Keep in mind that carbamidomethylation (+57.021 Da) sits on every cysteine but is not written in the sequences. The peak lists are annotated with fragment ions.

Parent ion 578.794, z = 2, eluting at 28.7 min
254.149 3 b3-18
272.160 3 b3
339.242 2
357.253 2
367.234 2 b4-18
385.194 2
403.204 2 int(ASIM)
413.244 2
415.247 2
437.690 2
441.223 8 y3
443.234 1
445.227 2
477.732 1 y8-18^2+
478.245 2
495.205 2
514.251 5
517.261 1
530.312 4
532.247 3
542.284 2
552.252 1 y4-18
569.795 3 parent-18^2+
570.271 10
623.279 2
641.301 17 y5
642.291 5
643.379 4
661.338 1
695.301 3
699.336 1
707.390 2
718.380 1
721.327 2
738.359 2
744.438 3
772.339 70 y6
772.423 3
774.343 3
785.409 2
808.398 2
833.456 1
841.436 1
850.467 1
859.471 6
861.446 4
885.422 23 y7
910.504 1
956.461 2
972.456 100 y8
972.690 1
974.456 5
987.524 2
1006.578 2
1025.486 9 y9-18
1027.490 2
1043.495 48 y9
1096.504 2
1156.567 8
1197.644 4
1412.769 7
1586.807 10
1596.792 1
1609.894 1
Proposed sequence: IASIMAEYMK
Confidence in the match: very strong
PTMs: none | Explained intensity: 67% | Measured neutral mass: 1155.573 Da | Residues whose order the peaks leave open: A6-E7, Y8-K10

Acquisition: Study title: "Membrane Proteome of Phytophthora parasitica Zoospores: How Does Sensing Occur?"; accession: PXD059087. The sample derives from Phytophthora nicotianae. Conditions of this sample: material: zoospore flagella membrane fraction; time: zoospore stage; medium: V8 liquid medium, then 2% water agar for 7 days, zoospores released in water; extract: membrane-enriched (Mem-PER), SDS-PAGE gel band in-gel tryptic digest. Enzyme used for proteolysis: trypsin. What were the spectra measured on? timsTOF Pro.